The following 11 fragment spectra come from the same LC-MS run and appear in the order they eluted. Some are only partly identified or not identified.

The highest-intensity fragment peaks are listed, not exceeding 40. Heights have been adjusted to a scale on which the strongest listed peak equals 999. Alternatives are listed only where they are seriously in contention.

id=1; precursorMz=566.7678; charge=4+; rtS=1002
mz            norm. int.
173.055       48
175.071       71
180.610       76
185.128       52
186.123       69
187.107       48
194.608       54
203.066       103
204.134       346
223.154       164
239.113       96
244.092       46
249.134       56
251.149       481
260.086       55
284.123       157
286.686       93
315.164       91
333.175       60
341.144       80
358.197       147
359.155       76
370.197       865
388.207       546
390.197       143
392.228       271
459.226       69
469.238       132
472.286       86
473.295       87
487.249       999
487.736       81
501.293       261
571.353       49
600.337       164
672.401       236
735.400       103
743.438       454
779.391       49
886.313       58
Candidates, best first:
  HLHIVDSDGASDTH(ox)YIPGEGK	50%
  anything else	50%
Assigned peaks: 173.055: int DG, 175.071: int DS-CO, 186.123: y2-H2O, 187.107: y2-NH3, 194.608: b3^2+, 203.066: int DS, 204.134: y2, 223.154: a2, 244.092: int DGA, 251.149: b2, 260.086: int SDG, 284.123: int PGE, 315.164: y3-H2O, 333.175: y3, 341.144: int PGEG, 358.197: b6^2+, 370.197: b3-H2O, 388.207: b3, 390.197: y4, 459.226: b8^2+, 469.238: y5-H2O, 473.295: a4, 487.249: y5, 487.736: b9^2+, 501.293: b4, 600.337: y6

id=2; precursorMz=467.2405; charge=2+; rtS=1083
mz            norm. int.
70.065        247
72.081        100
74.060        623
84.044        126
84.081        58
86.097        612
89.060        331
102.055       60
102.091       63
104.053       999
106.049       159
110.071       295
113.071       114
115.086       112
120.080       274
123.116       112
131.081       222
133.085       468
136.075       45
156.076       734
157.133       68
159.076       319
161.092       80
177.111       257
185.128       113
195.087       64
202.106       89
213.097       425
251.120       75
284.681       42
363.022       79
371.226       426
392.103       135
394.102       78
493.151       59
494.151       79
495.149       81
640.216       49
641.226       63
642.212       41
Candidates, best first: no reliable match

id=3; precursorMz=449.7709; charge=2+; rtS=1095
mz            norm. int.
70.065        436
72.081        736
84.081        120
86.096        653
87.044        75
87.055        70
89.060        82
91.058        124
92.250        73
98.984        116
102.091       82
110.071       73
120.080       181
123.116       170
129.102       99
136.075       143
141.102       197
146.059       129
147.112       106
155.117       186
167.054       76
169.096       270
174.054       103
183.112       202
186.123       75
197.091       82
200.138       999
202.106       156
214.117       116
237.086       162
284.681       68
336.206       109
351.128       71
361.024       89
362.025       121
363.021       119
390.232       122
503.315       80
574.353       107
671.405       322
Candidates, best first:
  NIPALSGVK	85%
  anything else	15%
Assigned peaks: 70.065: imm P, 72.081: imm V, 84.081: imm K-NH3, 86.096: imm L/I, 87.055: a1, 129.102: y1-H2O, 141.102: int PA-CO, 147.112: y1, 169.096: int PA, 200.138: a2, 336.206: y7^2+, 390.232: y4, 503.315: y5, 574.353: y6, 671.405: y7

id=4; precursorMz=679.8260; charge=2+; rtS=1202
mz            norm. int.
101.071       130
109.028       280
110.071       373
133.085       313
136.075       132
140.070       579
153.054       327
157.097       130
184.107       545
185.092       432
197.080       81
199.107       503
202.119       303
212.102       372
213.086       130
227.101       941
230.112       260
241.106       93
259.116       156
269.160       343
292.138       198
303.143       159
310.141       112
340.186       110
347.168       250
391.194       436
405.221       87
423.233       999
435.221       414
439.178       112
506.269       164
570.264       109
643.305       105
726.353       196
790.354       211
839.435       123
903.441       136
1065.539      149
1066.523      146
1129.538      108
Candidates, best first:
  QTPEIGYM(ox)PGHL	99%
Assigned peaks: 101.071: a1, 110.071: imm H, 136.075: imm Y, 202.119: a2, 212.102: b2-H2O, 213.086: b2-NH3, 230.112: b2, 269.160: y2, 292.138: int PGH, 310.141: b3-NH3, 340.186: int PEI, 405.221: y4-H2O, 423.233: y4, 439.178: b4-NH3, 506.269: y5-CH4SO, 570.264: y5, 726.353: y7-CH4SO, 790.354: y7, 839.435: y8-CH4SO, 903.441: y8, 1065.539: y10-CH4SO, 1129.538: y10

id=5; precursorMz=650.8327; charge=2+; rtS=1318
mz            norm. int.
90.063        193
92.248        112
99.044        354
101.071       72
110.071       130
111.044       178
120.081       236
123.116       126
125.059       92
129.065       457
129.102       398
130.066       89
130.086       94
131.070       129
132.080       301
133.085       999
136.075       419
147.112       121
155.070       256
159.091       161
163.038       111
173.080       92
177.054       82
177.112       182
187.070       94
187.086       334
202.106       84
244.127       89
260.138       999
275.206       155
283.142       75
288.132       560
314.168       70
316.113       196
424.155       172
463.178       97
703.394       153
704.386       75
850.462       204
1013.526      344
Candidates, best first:
  TWYFGEELKK	99%
Assigned peaks: 120.081: imm F, 129.102: y1-H2O, 130.086: y1-NH3, 136.075: imm Y, 147.112: y1, 159.091: imm W, 260.138: a2, 275.206: y2, 288.132: b2, 316.113: int GEE, 463.178: int FGEE, 703.394: y6, 850.462: y7, 1013.526: y8

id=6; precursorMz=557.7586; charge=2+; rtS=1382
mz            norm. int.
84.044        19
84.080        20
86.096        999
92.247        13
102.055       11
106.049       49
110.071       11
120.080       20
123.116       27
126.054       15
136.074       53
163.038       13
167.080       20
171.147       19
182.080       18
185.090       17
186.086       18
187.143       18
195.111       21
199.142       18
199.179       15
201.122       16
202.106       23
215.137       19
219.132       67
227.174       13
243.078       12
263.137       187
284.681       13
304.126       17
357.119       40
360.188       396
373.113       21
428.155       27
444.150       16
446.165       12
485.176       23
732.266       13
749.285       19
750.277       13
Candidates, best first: not identified

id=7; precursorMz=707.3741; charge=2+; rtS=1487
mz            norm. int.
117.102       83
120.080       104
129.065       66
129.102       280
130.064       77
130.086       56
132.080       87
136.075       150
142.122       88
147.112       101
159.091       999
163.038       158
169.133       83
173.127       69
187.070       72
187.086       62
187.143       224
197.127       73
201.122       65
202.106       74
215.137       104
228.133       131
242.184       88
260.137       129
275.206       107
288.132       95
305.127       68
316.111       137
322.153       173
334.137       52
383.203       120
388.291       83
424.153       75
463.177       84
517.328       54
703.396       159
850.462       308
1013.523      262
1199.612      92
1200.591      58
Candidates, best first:
  LTWYFGEELKK	99%
Assigned peaks: 120.080: imm F, 129.102: y1-H2O, 130.086: y1-NH3, 136.075: imm Y, 147.112: y1, 159.091: imm W, 187.070: int GE, 187.143: a2, 197.127: b2-H2O, 215.137: b2, 242.184: int LK, 260.137: int TW-CO, 275.206: y2, 288.132: int TW, 316.111: int GEE, 334.137: int FGE, 383.203: b3-H2O, 388.291: y3, 463.177: int FGEE, 517.328: y4, 703.396: y6, 850.462: y7, 1013.523: y8, 1199.612: y9

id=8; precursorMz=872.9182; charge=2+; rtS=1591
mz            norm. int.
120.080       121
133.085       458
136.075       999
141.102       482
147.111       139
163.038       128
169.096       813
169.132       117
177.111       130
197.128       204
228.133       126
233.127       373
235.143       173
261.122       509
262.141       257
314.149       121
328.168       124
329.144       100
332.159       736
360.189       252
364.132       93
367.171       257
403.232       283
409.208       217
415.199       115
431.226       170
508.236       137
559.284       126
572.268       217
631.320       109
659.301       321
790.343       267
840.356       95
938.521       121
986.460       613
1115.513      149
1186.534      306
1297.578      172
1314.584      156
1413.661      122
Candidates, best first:
  APYVQAEPVMSYFDK	99%
Assigned peaks: 120.080: imm F, 136.075: imm Y, 141.102: a2, 147.111: y1, 169.096: b2, 169.132: int PV-CO, 197.128: int PV, 228.133: int VQ, 233.127: int PY-CO, 261.122: int PY, 262.141: y2, 314.149: b3-H2O, 328.168: int PVM, 329.144: int QAE, 332.159: b3, 360.189: int PYV, 403.232: a4, 409.208: y3, 415.199: int PVMS, 431.226: b4, 559.284: b5, 572.268: y4, 659.301: y5, 790.343: y6, 986.460: y8, 1115.513: y9, 1186.534: y10, 1297.578: y11-NH3, 1314.584: y11, 1413.661: y12

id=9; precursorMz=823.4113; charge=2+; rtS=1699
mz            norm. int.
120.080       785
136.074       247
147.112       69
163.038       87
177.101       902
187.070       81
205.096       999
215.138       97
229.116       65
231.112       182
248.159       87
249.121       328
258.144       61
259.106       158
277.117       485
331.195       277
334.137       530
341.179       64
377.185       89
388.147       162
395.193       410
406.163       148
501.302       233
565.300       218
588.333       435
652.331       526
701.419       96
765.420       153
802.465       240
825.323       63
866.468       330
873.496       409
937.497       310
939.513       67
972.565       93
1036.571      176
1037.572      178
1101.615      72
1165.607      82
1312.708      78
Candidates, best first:
  GFEFEVATISGLM(ox)TK	99%
Assigned peaks: 120.080: imm F, 147.112: y1, 177.101: a2, 205.096: b2, 215.138: int TI, 229.116: int EV, 248.159: y2, 249.121: int FE-CO, 258.144: int ISG, 259.106: int FE-H2O, 277.117: int FE, 331.195: y3-CH4SO, 334.137: b3, 377.185: y3-H2O, 395.193: y3, 501.302: y5-CH4SO, 565.300: y5, 588.333: y6-CH4SO, 652.331: y6, 701.419: y7-CH4SO, 765.420: y7, 802.465: y8-CH4SO, 866.468: y8, 873.496: y9-CH4SO, 937.497: y9, 972.565: y10-CH4SO, 1036.571: y10, 1037.572: y10 13C, 1101.615: y11-CH4SO, 1165.607: y11

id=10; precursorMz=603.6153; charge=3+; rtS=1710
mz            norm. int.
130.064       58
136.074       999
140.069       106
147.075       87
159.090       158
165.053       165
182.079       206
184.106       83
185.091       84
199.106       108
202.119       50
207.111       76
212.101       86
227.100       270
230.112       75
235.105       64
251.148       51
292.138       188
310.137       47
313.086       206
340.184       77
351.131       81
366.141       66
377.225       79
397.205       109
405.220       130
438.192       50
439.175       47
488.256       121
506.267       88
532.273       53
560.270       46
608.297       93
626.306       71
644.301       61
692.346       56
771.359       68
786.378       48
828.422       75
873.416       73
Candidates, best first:
  QTPEIGYM(ox)PGHLTWY	75%
  anything else	25%
Assigned peaks: 136.074: imm Y, 159.090: imm W, 182.079: y1, 199.106: int TP, 202.119: a2, 212.101: b2-H2O, 227.100: int PE, 230.112: b2, 292.138: int PGH, 310.137: b3-NH3, 340.184: int PEI, 397.205: int PEIG, 438.192: b4-H2O, 439.175: b4-NH3, 560.270: int PEIGY, 608.297: b6-H2O, 626.306: b6, 692.346: int PGHLTW, 771.359: b7-H2O, 873.416: y7

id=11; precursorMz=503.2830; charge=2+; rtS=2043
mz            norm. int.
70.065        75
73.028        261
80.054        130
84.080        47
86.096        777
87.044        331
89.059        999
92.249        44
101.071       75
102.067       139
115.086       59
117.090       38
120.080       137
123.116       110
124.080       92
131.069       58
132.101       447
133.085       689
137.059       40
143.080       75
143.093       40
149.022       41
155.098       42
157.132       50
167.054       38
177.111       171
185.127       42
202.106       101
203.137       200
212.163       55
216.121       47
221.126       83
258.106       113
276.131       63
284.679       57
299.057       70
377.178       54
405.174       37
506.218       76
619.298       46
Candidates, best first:
  TFQEILAAL	99%
Assigned peaks: 86.096: imm L/I, 101.071: imm Q, 120.080: imm F, 132.101: y1, 185.127: y2-H2O, 203.137: y2, 221.126: a2, 377.178: b3, 405.174: int FQE, 506.218: b4, 619.298: b5

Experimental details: Proteolytic enzyme: trypsin. Fragment ions were generated by HCD.